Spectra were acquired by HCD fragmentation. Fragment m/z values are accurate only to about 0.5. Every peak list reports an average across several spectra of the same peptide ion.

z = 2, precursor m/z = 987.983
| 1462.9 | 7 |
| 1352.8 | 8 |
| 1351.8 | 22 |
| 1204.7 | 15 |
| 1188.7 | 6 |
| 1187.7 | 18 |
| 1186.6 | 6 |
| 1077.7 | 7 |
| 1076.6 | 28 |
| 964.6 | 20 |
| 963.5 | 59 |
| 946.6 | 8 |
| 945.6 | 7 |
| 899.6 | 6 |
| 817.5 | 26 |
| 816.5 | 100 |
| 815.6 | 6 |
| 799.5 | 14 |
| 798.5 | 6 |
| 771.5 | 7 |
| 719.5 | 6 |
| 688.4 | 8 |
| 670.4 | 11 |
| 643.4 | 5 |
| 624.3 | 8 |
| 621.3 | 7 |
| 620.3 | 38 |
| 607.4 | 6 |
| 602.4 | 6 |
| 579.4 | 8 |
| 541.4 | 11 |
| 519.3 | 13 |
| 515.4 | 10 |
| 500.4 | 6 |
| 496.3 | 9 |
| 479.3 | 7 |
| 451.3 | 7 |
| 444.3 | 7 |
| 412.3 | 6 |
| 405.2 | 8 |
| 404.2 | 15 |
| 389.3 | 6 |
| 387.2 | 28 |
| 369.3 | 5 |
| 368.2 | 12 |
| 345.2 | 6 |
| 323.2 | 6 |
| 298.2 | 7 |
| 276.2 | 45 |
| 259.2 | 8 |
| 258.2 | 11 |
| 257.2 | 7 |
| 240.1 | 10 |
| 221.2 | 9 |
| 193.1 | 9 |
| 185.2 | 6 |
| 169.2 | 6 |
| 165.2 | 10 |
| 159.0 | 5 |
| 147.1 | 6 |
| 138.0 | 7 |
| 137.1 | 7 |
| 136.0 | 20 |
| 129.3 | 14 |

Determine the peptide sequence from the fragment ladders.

The precursor is at m/z 987.983, its charge is 2+, and its neutral mass is 1973.951 Da.

y series, C-terminal residue first, counted from water plus a proton (19.018):
y1 147.1: +128.1 = K/Q
y2 276.2: +129.1 = E
y3 405.2: +129.0 = E
y4 519.3: +114.1 = N
y5 620.3: +101.0 = T
y6 719.5: +99.2 = V
y7 816.5: +97.0 = P
y8 963.5: +147.0 = F
y9 1076.6: +113.1 = L/I
y10 1204.7: +128.1 = K/Q
y11 1351.8: +147.1 = F
From: last y ion; to: whole peptide (MH+); difference: 623.2 = a gap, left open

Beginning at a proton (1.007), read the b ions from the N-terminus:
b2 221.2: +220.2 = maybe G + Y; order not shown
b3 368.2: +147.0 = F
b4 496.3: +128.1 = K/Q
b5 624.3: +128.0 = K/Q
b6 771.5: +147.2 = F

Result: [220.2]F(K/Q)(K/Q)F(K/Q)LFPVTNEE(K/Q), incomplete where a mass is shown. Mass does not tell L from I, so L stands for either.

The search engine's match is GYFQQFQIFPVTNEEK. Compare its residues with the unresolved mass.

220.2: GY, 220.085 by calculation
Its calculated mass is 1973.952 Da, and the precursor gives 1973.951.

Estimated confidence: 99%
Matched peaks:
- 147.1: y1 +K
- 276.2: y2 +E
- 405.2: y3 +E
- 519.3: y4 +N
- 620.3: y5 +T
- 719.5: y6 +V
- 816.5: y7 +P
- 963.5: y8 +F
- 1076.6: y9 +I
- 1204.7: y10 +Q
- 1351.8: y11 +F
- 221.2: b2 +GY
- 368.2: b3 +F
- 496.3: b4 +Q
- 624.3: b5 +Q
- 771.5: b6 +F
- 258.2: y2-H2O
- 387.2: y3-H2O
- 798.5: y7-H2O
- 799.5: y7-NH3
- 945.6: y8-H2O
- 946.6: y8-NH3
- 1187.7: y10-NH3
- 1462.9: y12-NH3
- 479.3: b4-NH3
- 607.4: b5-NH3
- 193.1: a2
- 136.0: imm Y
- 621.3: y5 M+1
- 817.5: y7 M+1
- 964.6: y8 M+1
- 1077.7: y9 M+1
- 1188.7: y10-NH3 M+1
- 1352.8: y11 M+1